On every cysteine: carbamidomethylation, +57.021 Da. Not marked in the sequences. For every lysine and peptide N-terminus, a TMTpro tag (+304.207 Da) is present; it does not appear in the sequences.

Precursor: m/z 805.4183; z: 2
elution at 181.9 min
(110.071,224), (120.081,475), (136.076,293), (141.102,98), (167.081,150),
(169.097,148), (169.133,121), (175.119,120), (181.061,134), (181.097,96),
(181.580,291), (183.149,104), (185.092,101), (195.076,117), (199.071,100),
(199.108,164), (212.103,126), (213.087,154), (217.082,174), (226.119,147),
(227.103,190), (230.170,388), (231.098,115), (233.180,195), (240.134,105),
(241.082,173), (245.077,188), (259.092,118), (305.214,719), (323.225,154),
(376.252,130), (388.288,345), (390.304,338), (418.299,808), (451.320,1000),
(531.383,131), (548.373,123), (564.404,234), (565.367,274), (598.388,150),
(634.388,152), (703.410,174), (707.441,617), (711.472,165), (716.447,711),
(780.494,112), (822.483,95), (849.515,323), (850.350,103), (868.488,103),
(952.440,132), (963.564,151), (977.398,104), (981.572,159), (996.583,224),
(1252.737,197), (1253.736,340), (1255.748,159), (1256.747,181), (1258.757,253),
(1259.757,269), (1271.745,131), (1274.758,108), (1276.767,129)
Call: LFS(ph)S(ph)FLK (0.99)
Molecular formula: C58[13C]14H116N10[15N]4O22P2
Theoretical neutral mass: 1608.8215 Da
Error: +0.3 ppm
Explained intensity: 30%
Bonds covered: 5 of 6
Taxon: Homo sapiens
Observed mass: 1608.822 Da
Residues whose order the peaks leave open: none
Marked peaks:
120.081  F immonium
305.214  whole tag
390.304  a1
418.299  b1
451.320  y1
564.404  y2
565.367  b2
634.388  b3-H3PO4
711.472  y3
780.494  y4-H3PO4

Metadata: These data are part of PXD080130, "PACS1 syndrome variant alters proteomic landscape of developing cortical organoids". Species of origin: Homo sapiens. Recorded for this sample: material: cortical organoids. The peptides come from proteins digested with trypsin. Precursors were fragmented using HCD; instrument: Orbitrap Fusion Lumos.